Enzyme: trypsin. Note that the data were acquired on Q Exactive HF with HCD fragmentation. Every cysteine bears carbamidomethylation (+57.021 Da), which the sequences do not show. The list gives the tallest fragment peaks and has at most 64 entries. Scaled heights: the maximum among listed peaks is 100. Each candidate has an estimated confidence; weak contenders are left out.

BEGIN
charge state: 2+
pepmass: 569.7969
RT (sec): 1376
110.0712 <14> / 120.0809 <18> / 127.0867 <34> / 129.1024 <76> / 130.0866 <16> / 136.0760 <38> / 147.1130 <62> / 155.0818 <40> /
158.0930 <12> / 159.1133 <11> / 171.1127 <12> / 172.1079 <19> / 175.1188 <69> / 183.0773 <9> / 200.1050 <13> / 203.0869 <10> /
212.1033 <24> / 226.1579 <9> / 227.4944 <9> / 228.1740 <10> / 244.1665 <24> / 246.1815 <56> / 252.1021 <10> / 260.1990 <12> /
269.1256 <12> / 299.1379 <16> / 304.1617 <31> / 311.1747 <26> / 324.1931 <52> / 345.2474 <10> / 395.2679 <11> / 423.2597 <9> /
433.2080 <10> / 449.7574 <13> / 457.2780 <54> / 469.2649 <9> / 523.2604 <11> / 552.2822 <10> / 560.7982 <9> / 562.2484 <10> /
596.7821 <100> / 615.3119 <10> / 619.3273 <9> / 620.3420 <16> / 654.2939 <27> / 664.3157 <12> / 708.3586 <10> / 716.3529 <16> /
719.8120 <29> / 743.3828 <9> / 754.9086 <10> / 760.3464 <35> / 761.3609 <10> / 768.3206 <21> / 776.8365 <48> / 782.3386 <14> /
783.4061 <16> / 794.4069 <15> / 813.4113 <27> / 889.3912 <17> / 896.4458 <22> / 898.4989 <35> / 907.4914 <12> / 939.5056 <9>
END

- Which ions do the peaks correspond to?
  147.1130  y1 +K
246.1815  y2 +V
457.2780  y4 +PN
620.3420  y5 +Y
783.4061  y6 +Y
939.5056  y8 +GV
200.1050  b2 +QA
129.1024  y1-18
130.0866  y1-17
183.0773  b2-17
664.3157  b6-18
761.3609  b7-18
172.1079  a2
560.7982  precursor-18^2
311.1747  PNV internal
523.2604  VYYP internal
136.0760  imm(Y)

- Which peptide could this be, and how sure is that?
  QAGVYYPNVK (confidence 0.99)
Another precursor seems to contribute: GPNMDFREPTEEER (3+, m/z 569.59): b2 155.0818, y1 175.1188, b3 269.1256, y2 304.1617, y3 433.2080, y4 562.2484, y6 760.3464, y7 889.3912